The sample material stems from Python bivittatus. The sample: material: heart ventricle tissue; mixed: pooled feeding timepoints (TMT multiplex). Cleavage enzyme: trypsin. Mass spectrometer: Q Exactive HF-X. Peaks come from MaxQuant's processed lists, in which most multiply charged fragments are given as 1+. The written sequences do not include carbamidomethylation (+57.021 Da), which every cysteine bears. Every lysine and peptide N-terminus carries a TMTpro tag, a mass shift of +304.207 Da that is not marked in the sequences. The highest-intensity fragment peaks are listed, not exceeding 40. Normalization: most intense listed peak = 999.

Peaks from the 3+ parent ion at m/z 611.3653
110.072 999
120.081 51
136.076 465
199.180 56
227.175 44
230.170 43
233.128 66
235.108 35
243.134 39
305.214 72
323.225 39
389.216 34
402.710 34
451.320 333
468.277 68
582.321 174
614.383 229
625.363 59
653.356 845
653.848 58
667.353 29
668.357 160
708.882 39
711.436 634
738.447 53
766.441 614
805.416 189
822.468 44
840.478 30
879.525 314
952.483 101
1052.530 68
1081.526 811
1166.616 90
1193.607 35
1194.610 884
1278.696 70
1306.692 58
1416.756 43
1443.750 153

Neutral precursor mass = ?
First m/z − 1.00728, then × 3: 1831.074 Da.

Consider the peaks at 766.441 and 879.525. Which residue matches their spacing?
The distance between the peaks is 113.084, which fits the residue mass of leucine or isoleucine (L/I), 113.084.

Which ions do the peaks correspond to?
{"136.076": "imm Y", "199.180": "int(IL-CO)", "227.175": "int(IL)", "243.134": "int(LE)", "305.214": "cleaved tag", "451.320": "y1", "468.277": "b1", "582.321": "b2", "614.383": "y2", "625.363": "a3", "653.356": "b3", "711.436": "y3", "738.447": "a4", "766.441": "b4", "822.468": "y4-H2O", "840.478": "y4", "879.525": "b5"}

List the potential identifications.
YNAILLEPYK
Probability correct: 0.99
Alternative assignments: none close

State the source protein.
Complement C5 (C5, A0A9F5J254), residues 1582 to 1591.

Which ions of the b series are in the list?
b1, b2, b3, b4 and b5.

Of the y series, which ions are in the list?
y1, y2, y3 and y4.